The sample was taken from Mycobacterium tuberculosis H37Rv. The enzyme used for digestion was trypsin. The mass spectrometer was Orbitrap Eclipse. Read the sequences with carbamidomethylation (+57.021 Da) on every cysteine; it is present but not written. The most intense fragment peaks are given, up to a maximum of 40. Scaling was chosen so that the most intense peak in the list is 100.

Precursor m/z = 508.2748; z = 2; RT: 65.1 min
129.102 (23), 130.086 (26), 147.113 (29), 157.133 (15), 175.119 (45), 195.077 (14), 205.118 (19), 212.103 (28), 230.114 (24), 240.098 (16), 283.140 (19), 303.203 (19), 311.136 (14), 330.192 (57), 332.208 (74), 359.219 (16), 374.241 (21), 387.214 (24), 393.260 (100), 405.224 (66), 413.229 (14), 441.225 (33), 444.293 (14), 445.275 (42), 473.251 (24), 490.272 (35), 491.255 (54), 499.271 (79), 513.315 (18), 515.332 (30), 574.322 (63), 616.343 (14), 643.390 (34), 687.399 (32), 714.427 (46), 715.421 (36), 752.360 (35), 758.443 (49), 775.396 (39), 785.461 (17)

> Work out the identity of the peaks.
y(1)-18 129.102, y(1)-17 130.086, y(1) 147.113, a(2) 230.114, b(2)-18 240.098, y(3) 303.203, b(3)-18 311.136, y(4) 374.241, y(5) 445.275, precursor-18^2 499.271, y(6) 574.322, y(7) 687.399, b(8)-18 752.360, y(8) 758.443

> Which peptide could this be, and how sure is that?
QEALEAAGVK - high, 99%